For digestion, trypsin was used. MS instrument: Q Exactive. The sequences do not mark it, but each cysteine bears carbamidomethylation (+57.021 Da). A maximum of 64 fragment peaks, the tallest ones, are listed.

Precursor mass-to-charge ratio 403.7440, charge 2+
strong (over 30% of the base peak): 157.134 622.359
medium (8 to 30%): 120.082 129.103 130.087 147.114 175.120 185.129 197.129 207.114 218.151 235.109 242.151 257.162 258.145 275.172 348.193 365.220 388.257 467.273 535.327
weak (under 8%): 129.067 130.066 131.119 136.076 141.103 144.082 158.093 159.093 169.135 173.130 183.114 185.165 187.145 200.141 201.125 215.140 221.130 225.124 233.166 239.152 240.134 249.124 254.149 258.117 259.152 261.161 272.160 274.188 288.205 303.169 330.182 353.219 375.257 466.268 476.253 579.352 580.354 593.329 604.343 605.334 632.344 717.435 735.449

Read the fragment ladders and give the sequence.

For the precursor at m/z 403.7440 in charge state 2+, the neutral mass is 805.473 Da.

y ions in order from the C-terminus, measured from water plus a proton (19.018):
y1 147.114: +128.096 = K
y2 275.172: +128.058 = Q
y3 388.257: +113.085 = L/I
y4 535.327: +147.070 = F
y5 622.359: +87.032 = S
y6 735.449: +113.090 = L/I
From the last y ion to the intact peptide (MH+): 71.03 = A

b ladder as read from the N-terminus, with a proton (1.007) as the base:
b2 185.129: +184.122 = a gap consistent with A + L/I
b3 272.160: +87.031 = S

Assigned peptide ALSFLQK, theoretical mass 805.470 Da. Note that the steps do not separate L from I.

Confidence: 0.99
Marked peaks: 147.114 -> y1; 275.172 -> y2; 388.257 -> y3; 535.327 -> y4; 622.359 -> y5; 735.449 -> y6; 185.129 -> b2; 272.160 -> b3; 129.103 -> y1-H2O; 130.087 -> y1-NH3; 257.162 -> y2-H2O; 258.145 -> y2-NH3; 604.343 -> y5-H2O; 605.334 -> y5-NH3; 303.169 -> y5-NH3(2+); 717.435 -> y6-H2O; 254.149 -> b3-H2O; 157.134 -> a2; 173.130 -> internal LS-CO; 183.114 -> internal LS-H2O; 201.125 -> internal LS; 207.114 -> internal SF-CO; 233.166 -> internal FL-CO; 235.109 -> internal SF; 242.151 -> internal LQ; 261.161 -> internal FL; 330.182 -> internal LSF-H2O; 348.193 -> internal LSF; 476.253 -> internal SFLQ; 120.082 -> imm F